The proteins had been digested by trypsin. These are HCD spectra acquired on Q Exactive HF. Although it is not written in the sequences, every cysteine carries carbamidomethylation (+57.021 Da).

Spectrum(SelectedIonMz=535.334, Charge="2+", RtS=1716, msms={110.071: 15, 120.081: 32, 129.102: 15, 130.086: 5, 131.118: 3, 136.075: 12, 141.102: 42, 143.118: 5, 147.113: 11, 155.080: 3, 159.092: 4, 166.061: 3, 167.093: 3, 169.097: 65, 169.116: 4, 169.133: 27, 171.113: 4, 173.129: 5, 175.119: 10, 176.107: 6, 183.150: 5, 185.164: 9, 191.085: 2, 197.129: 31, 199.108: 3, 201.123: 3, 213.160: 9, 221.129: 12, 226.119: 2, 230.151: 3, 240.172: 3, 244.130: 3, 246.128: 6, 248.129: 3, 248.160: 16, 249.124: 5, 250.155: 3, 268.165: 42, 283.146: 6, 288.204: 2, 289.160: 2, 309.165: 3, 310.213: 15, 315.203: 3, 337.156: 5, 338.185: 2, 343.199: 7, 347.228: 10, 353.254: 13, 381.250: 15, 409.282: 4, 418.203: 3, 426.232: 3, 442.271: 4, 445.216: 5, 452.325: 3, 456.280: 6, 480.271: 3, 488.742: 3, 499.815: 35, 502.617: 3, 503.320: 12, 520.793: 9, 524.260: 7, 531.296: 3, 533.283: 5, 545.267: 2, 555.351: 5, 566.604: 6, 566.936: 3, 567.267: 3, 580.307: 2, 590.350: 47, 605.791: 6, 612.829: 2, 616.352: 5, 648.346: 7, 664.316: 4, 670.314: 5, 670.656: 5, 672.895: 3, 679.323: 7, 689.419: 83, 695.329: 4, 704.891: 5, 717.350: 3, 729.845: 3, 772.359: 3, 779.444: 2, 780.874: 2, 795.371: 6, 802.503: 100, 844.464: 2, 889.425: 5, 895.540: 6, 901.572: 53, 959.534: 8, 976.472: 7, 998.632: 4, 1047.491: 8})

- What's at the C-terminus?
  K = lysine.

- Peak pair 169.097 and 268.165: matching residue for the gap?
  The gap is 99.068, which matches valine (V), residue mass 99.068.

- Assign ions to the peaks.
  129.102 -> y1-H2O | 130.086 -> y1-NH3 | 141.102 -> a2 | 147.113 -> y1 | 169.097 -> b2 | 169.133 -> internal-PV-CO | 173.129 -> internal-VT-CO | 185.164 -> internal-VI-CO | 197.129 -> internal-PV | 201.123 -> internal-VT | 213.160 -> internal-VI | 226.119 -> internal-VSG-H2O | 230.151 -> y2-H2O | 240.172 -> a3 | 244.130 -> internal-VSG | 248.160 -> y2 | 250.155 -> b3-H2O | 268.165 -> b3 | 310.213 -> internal-PVI | 343.199 -> internal-VSGV | 347.228 -> y3 | 353.254 -> a4 | 381.250 -> b4 | 409.282 -> internal-PVIV | 499.815 -> y10²⁺ | 503.320 -> y5 | 590.350 -> y6 | 689.419 -> y7 | 802.503 -> y8 | 901.572 -> y9 | 998.632 -> y10

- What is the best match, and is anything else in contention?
  APVIVSGVVTK
Conf.: confident, 99%
Could also be: nothing close

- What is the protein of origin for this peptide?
  Death-associated protein (DAP, A0A2U9CW29), residues 60 to 70.